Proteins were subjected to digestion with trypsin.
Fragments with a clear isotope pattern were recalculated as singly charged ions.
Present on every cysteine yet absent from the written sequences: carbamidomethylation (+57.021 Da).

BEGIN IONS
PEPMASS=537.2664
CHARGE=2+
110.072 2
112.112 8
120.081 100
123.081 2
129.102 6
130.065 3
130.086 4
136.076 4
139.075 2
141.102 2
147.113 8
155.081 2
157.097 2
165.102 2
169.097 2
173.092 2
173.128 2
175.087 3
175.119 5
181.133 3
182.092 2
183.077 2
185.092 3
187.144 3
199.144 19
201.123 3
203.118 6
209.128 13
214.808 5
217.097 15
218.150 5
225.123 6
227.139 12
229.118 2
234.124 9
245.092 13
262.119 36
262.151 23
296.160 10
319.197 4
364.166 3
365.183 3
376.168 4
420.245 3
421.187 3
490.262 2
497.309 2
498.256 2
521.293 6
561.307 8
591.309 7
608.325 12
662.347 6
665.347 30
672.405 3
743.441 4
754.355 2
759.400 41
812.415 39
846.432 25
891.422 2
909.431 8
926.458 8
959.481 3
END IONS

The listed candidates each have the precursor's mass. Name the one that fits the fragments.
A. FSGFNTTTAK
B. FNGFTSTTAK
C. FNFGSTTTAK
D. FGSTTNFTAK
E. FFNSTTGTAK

Option C, FNFGSTTTAK. The b and y ion matches total 6 for A, 8 for B, 10 for C, 4 for D and 5 for E.

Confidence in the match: confident
Annotation: 147.113 y1, 218.150 y2, 319.197 y3, 420.245 y4, 521.293 y5, 608.325 y6, 665.347 y7, 812.415 y8, 926.458 y9, 262.119 b2, 129.102 y1-H2O, 130.086 y1-NH3, 201.123 y2-NH3, 909.431 y9-NH3, 245.092 b2-NH3, 234.124 a2, 155.081 TA-H2O internal, 173.092 TA internal, 120.081 immonium F